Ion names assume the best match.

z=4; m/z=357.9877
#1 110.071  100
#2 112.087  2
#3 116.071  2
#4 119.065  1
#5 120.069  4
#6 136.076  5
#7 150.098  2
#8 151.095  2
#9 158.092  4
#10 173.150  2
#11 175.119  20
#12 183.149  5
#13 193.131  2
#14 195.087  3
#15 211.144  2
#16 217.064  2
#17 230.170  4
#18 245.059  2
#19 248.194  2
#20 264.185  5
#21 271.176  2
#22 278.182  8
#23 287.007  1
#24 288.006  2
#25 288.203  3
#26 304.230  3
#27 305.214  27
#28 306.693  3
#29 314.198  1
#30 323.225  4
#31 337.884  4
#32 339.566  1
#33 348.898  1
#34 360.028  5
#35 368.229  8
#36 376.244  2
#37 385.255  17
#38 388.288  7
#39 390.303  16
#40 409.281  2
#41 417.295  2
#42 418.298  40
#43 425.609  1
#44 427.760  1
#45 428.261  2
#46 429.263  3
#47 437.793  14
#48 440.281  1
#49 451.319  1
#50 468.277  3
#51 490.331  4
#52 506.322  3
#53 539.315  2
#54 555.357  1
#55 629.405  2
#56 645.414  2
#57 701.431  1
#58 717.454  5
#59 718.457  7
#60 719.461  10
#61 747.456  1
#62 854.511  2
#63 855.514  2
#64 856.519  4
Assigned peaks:
175.119: y1
288.203: y2
385.255: y3
193.131: y3++
409.281: y4++
437.793: y5++
506.322: y6++
337.884: y6+++
418.298: b1
555.357: b2
278.182: b2++
306.693: b3++
348.898: b4+++
158.092: y1-NH3
271.176: y2-NH3
368.229: y3-NH3
390.303: a1
183.149: int PI-CO
195.087: int HG
211.144: int PI
490.331: int GK[TMTpro]
110.071: imm H
112.087: imm R-NH3
305.214: whole tag
Leading candidate: [TMTpro]-LHGK[TMTpro]PIR, probability 0.99
Formula: C53[13C]14H115N15[15N]4O14
Calculated mass: 1427.9222 Da
Precursor error: -0.4 ppm
Explained intensity: 72%
Cleavages seen: 6 of 6
From protein: Polypyrimidine tract-binding protein 1 (PTBP1, P26599)
Species: Homo sapiens
Precursor neutral mass: 1427.922 Da
Order not shown by the fragments: none

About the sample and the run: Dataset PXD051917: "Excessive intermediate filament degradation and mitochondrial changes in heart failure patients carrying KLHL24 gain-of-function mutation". Organism: Homo sapiens. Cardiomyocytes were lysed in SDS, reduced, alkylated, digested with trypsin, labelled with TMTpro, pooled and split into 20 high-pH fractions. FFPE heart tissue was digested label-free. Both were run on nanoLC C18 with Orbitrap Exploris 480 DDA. Peptides were produced with trypsin as the protease. Recorded with HCD fragmentation (instrument: Orbitrap Exploris 480).